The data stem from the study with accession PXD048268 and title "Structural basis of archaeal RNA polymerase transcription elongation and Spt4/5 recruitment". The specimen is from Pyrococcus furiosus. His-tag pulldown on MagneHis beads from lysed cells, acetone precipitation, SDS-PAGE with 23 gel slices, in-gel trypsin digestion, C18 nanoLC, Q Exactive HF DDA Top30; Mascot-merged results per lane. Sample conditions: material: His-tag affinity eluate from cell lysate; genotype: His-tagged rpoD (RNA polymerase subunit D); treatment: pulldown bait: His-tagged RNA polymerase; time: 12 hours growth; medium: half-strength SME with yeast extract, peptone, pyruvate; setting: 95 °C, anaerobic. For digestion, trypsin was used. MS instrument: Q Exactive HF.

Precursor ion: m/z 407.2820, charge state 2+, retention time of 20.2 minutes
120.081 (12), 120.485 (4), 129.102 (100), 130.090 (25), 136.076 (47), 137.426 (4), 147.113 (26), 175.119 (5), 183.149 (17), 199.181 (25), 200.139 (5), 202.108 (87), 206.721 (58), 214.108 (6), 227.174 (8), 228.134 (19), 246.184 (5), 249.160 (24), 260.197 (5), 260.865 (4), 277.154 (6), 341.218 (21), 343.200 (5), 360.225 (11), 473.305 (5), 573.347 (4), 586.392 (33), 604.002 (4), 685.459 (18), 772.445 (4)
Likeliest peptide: KVLLNVK
Certainty: 0.99
Modified residues: none
Bonds covered: 6 of 6
Protein match: Large ribosomal subunit protein uL22 (rpl22, Q8U003)
Position in protein: 93-99
Neutral mass: 812.549 Da
Labelled peaks:
129.102: y(1)-18
586.392: y(5)
147.113: y(1)
685.459: y(6)
360.225: y(3)
473.305: y(4)
343.200: y(3)-17
246.184: y(2)